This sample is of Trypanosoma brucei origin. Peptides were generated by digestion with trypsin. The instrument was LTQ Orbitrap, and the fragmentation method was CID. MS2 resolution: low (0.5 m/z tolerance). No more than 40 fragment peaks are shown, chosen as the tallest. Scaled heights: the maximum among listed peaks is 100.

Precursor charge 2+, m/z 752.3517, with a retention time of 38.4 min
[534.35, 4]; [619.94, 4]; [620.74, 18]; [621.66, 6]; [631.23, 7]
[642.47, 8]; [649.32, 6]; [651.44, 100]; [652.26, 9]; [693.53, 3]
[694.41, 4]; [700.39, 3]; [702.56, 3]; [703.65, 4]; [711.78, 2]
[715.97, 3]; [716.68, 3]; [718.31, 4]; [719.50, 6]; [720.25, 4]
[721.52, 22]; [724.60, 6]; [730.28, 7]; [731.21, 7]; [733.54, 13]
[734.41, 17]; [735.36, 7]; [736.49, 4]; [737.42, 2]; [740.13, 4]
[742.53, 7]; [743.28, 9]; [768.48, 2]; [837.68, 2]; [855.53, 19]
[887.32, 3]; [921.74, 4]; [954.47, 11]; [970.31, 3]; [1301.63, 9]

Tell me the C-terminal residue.
Arginine (R).

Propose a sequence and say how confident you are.
TTPSYVSFSETER
Est. probability: 99%

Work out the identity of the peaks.
534.35,y4
768.48,y6
855.53,y7
954.47,y8
1301.63,y11
651.44,y11++
649.32,b6
718.31,b7-H2O
743.28,prec-H2O++